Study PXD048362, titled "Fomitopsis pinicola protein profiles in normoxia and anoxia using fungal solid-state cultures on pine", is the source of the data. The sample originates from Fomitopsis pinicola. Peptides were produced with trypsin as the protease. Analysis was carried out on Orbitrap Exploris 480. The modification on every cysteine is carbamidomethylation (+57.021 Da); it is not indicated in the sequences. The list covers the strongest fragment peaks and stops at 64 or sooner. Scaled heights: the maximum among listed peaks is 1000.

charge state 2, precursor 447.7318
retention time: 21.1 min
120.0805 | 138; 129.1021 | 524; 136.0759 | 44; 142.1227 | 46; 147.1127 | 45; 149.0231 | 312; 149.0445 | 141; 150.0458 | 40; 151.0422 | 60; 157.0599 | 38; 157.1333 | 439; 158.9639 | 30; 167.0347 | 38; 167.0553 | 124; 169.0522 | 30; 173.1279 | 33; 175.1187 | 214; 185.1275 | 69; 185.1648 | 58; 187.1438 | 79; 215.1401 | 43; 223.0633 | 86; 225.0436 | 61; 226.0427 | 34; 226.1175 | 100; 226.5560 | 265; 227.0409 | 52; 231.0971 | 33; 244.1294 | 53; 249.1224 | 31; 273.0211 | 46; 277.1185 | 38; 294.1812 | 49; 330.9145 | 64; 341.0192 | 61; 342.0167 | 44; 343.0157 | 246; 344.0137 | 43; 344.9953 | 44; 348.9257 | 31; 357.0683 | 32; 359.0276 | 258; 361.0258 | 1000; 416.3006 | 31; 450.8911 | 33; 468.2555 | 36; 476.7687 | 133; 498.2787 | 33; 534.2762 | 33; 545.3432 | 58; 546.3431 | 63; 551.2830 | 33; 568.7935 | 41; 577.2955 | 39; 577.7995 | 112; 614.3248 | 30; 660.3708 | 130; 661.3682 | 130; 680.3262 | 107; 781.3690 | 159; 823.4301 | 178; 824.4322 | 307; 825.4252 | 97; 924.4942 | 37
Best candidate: ITEEQFK
Posterior probability: 0.90
Modified residues: none
Molecular formula: C40H63N9O14
Theoretical neutral mass: 893.4494 Da
Precursor mass error: -0.4 ppm
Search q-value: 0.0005
Protein match: ATP-dependent 6-phosphofructokinase (FOMPIDRAFT_1026181, S8DTB5)
Protein positions: 185-191
Neutral mass: 893.449 Da
Order not shown by the fragments: E4-Q5
Annotation:
120.0805 | 138 = immonium F; 129.1021 | 524 = y1-H2O; 136.0759 | 44 = ?; 142.1227 | 46 = ?; 147.1127 | 45 = y1; 149.0231 | 312 = ?; 149.0445 | 141 = ?; 150.0458 | 40 = ?; 151.0422 | 60 = ?; 157.0599 | 38 = ?; 157.1333 | 439 = ?; 158.9639 | 30 = ?; 167.0347 | 38 = ?; 167.0553 | 124 = ?; 169.0522 | 30 = ?; 173.1279 | 33 = ?; 175.1187 | 214 = ?; 185.1275 | 69 = ?; 185.1648 | 58 = ?; 187.1438 | 79 = a2; 215.1401 | 43 = b2; 223.0633 | 86 = ?; 225.0436 | 61 = ?; 226.0427 | 34 = ?; 226.1175 | 100 = ?; 226.5560 | 265 = ?; 227.0409 | 52 = ?; 231.0971 | 33 = ?; 244.1294 | 53 = ?; 249.1224 | 31 = ?; 273.0211 | 46 = ?; 277.1185 | 38 = ?; 294.1812 | 49 = y2; 330.9145 | 64 = ?; 341.0192 | 61 = ?; 342.0167 | 44 = ?; 343.0157 | 246 = ?; 344.0137 | 43 = ?; 344.9953 | 44 = ?; 348.9257 | 31 = ?; 357.0683 | 32 = ?; 359.0276 | 258 = ?; 361.0258 | 1000 = ?; 416.3006 | 31 = ?; 450.8911 | 33 = ?; 468.2555 | 36 = ?; 476.7687 | 133 = ?; 498.2787 | 33 = ?; 534.2762 | 33 = ?; 545.3432 | 58 = ?; 546.3431 | 63 = ?; 551.2830 | 33 = y4; 568.7935 | 41 = ?; 577.2955 | 39 = ?; 577.7995 | 112 = ?; 614.3248 | 30 = ?; 660.3708 | 130 = ?; 661.3682 | 130 = ?; 680.3262 | 107 = y5; 781.3690 | 159 = y6; 823.4301 | 178 = ?; 824.4322 | 307 = ?; 825.4252 | 97 = ?; 924.4942 | 37 = ?
Likely also present: ALSDKYDELKR (3+, m/z 446.57): y1 175.1187, b2 185.1275, y3 416.3006, y4 545.3432, y5 660.3708, y6 823.4301